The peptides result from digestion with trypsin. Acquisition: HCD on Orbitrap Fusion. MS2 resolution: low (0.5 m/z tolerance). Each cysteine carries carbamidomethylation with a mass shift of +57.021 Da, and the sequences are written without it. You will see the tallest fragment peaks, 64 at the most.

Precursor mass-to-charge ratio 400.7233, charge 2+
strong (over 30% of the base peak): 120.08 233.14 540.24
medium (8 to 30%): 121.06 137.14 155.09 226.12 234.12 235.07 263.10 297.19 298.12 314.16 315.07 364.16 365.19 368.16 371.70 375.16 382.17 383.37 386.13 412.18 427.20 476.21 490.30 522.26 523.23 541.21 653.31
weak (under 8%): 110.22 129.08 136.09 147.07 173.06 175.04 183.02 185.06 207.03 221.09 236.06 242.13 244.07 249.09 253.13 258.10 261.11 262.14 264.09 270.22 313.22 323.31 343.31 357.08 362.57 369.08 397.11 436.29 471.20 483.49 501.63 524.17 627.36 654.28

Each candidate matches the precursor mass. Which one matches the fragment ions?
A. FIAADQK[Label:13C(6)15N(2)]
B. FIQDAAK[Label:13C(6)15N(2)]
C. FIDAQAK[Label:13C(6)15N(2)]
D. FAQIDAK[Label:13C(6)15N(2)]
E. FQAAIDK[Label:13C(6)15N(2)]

Answer: B
Matches among the b and y ions: 6 for A, 9 for B, 6 for C, 3 for D and 5 for E.

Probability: 99%
Assigned peaks: 155.09 y1+; 226.12 y2+; 297.19 y3+; 412.18 y4+; 540.24 y5+; 653.31 y6+; 261.11 b2+; 137.14 y1-H2O+; 522.26 y5-H2O+; 523.23 y5-NH3+; 233.14 a2+; 476.21 a4+; 524.17 y5-NH3+ isotope; 541.21 y5+ isotope; 654.28 y6+ isotope